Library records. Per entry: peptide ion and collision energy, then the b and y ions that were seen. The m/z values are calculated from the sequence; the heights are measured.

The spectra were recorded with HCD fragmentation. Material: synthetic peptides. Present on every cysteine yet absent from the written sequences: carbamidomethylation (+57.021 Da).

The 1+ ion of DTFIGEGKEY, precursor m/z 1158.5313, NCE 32
217.082	377	b2
364.150	866	b3
439.219	395	y3
477.234	260	b4
496.240	799	y4
534.256	289	b5
625.283	210	y5
663.298	89	b6
682.304	999	y6
720.320	64	b7
795.388	379	y7
848.415	78	b8
942.457	95	y8
977.457	808	b9

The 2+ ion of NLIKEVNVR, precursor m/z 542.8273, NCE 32
175.119	85	y1
228.134	603	b2
274.187	17	y2
341.218	201	b3
372.722	201	y6(2+)
388.230	59	y3
429.264	226	y7(2+)
485.806	80	y8(2+)
487.299	199	y4
598.356	39	b5
616.341	532	y5
697.424	7	b6
744.436	999	y6
811.467	11	b7
857.520	536	y7
970.604	11	y8

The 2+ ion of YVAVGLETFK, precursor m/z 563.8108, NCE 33
147.113	246	y1
263.139	999	b2
294.181	80	y2
334.176	291	b3
395.229	121	y3
433.245	65	b4
524.271	93	y4
637.356	50	y5
694.377	368	y6
793.445	185	y7
864.483	873	y8
963.551	66	y9

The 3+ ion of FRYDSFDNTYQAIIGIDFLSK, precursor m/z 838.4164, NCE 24
147.113	162	y1
234.145	99	y2
494.297	124	y4
573.746	163	b9(2+)
609.324	160	y5
655.278	122	b10(2+)
719.307	127	b11(2+)
722.408	181	y6
754.826	583	b12(2+)
779.430	999	y7
892.514	788	y8
931.394	96	b7
1005.598	330	y9
1045.437	107	b8
1076.635	344	y10
1146.485	130	b9
1204.694	156	y11
1367.757	82	y12
1508.644	107	b12

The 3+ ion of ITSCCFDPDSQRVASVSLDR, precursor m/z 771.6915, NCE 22
175.119	64	y1
215.139	63	b2
302.171	281	b3
462.202	43	b4
490.262	26	y4
501.788	31	y9(2+)
565.817	111	y10(2+)
609.333	71	y11(2+)
622.232	45	b5
676.362	47	y6
715.373	747	y13(2+)
734.303	22	b12(2+)
747.400	55	y7
772.887	999	y14(2+)
783.837	42	b13(2+)
846.421	347	y15(2+)
884.328	72	b7
926.436	477	y16(2+)
1006.452	471	y17(2+)

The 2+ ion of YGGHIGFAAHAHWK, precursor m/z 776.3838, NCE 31
147.113	175	y1
221.092	20	b2
278.114	24	b3
333.192	465	y2
415.172	999	b4
470.251	399	y3
506.243	117	b10(2+)
528.257	524	b5
541.288	217	y4
541.762	69	b11(2+)
569.301	69	y10(2+)
585.278	137	b6
610.291	201	b12(2+)
637.831	103	y11(2+)
666.341	83	y12(2+)
678.347	167	y5
694.852	66	y13(2+)
703.331	58	b13(2+)
732.346	125	b7
749.384	144	y6
803.383	111	b8
820.421	184	y7
874.421	156	b9
967.490	133	y8
1011.480	154	b10
1024.511	871	y9
1082.517	227	b11
1137.595	307	y10
1219.576	102	b12

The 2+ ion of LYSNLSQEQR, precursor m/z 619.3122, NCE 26
175.119	128	y1
277.155	316	b2
303.178	66	y2
364.187	99	b3
432.220	99	y3
478.230	90	b4
481.239	64	y8(2+)
560.279	169	y4
562.770	51	y9(2+)
591.314	146	b5
647.311	715	y5
760.395	223	y6
806.404	117	b7
874.438	194	y7
961.470	999	y8
1124.533	79	y9

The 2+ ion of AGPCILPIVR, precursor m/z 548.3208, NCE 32
129.066	20	b2
175.119	71	y1
226.119	30	b3
274.187	20	y2
299.208	2	y5(2+)
386.149	63	b4
387.271	11	y3
435.765	48	y7(2+)
484.292	999	y8(2+)
499.233	52	b5
512.802	56	y9(2+)
597.408	504	y5
612.317	19	b6
709.370	1	b7
710.492	381	y6
822.454	1	b8
870.523	222	y7
921.523	1	b9
967.576	26	y8
1024.597	4	y9

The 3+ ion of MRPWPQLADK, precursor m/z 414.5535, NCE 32
147.113	517	y1
262.140	484	y2
286.144	72	b4(2+)
288.149	330	b2
333.177	396	y3
334.671	99	b5(2+)
336.190	122	y6(2+)
385.202	68	b3
398.700	12	b6(2+)
446.261	401	y4
571.281	999	b4
574.320	116	y5
671.372	150	y6
796.392	104	b6

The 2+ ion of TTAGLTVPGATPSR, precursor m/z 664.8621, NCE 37
175.119	31	y1
203.103	59	b2
274.140	6	b3
331.161	56	b4
359.204	76	y3
444.245	13	b5
460.251	29	y4
531.289	17	y5
545.293	4	b6
588.310	46	y6
685.363	999	y7
784.431	156	y8
885.479	358	y9
998.563	63	y10
1055.584	121	y11
1126.621	101	y12

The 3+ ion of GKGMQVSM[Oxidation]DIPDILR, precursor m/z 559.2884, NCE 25
175.119	14	y1
186.124	27	b2
288.203	3	y2
307.187	262	y5(2+)
344.676	2	b7(2+)
363.729	9	y6(2+)
374.186	15	b4
401.287	46	y3
418.194	12	b8(2+)
475.707	131	b9(2+)
494.760	14	y8(2+)
516.314	33	y4
532.249	44	b10(2+)
538.276	19	y9(2+)
587.810	2	y10(2+)
601.313	82	b6
613.367	999	y5
651.840	3	y11(2+)
688.345	21	b7
835.380	18	b8
841.478	35	y7
950.407	186	b9
988.513	8	y8
1063.491	70	b10
1075.545	3	y9